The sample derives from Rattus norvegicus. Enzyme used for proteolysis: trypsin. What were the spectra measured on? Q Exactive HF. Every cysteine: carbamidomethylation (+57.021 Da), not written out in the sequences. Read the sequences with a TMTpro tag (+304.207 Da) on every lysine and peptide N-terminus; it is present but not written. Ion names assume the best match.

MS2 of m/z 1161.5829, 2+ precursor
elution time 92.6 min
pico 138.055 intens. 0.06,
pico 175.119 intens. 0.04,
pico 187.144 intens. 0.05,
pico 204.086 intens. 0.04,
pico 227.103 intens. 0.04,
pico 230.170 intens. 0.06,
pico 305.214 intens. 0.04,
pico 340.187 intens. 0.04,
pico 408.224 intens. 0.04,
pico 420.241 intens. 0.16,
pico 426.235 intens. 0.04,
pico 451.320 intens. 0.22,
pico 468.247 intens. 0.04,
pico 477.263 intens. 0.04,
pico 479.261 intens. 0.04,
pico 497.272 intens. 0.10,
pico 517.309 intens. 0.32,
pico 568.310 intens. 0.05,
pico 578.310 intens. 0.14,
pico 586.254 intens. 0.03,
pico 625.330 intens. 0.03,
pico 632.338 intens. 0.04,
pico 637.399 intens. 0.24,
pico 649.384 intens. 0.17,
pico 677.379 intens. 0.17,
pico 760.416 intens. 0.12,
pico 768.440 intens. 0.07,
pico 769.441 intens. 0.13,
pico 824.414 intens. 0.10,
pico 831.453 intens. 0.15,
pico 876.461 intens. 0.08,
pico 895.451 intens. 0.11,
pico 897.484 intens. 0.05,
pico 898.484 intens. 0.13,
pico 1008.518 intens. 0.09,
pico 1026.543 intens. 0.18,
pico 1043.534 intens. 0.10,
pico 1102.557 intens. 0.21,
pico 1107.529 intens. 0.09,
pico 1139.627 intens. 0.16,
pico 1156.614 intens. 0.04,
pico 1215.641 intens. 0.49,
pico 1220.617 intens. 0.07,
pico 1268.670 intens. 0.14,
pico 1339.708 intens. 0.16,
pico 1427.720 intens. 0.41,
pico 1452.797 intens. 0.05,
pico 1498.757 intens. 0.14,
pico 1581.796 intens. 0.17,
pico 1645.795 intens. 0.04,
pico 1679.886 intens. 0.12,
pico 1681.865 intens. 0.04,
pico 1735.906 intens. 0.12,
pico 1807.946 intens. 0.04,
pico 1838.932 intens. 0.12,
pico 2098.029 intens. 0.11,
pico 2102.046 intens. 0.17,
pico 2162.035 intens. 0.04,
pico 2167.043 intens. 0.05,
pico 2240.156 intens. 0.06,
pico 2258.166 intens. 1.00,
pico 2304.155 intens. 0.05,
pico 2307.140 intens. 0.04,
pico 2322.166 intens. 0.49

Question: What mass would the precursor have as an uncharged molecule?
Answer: 2321.151 Da, obtained as 2 × (m/z − 1.00728).

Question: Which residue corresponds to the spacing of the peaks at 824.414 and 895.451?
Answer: Measured gap 71.037 versus residue mass 71.037: a match to alanine (A).

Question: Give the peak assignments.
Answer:
m/z 175.12: y_1 +R
m/z 517.31: y_5
m/z 632.34: y_6 +D
m/z 876.46: y_8 +ML
m/z 1102.56: y_10 +PE
m/z 1215.64: y_11 +L
m/z 1427.72: y_13 +PD
m/z 1498.76: y_14 +A
m/z 1645.80: y_15 +M(ox)
m/z 420.24: b_1 +N(deam)
m/z 477.26: b_2 +G
m/z 578.31: b_3 +T
m/z 677.38: b_4 +V
m/z 824.41: b_5 +M(ox)
m/z 895.45: b_6 +A
m/z 1107.53: b_8 +PD
m/z 1220.62: b_9 +L
m/z 1581.80: y_15-CH4SO
m/z 1838.93: y_18-CH4SO
m/z 760.42: b_5-CH4SO
m/z 831.45: b_6-CH4SO
m/z 1043.53: b_8-CH4SO
m/z 1156.61: b_9-CH4SO
m/z 649.38: a_4
m/z 2322.17: prec
m/z 340.19: internal-LPE
m/z 586.25: internal-PEMLD
m/z 305.21: cleaved tag

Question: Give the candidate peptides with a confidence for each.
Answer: N(deam)GTVM(ox)APDLPEMLDLAGTR
Certainty: 99%
Close rivals: none in contention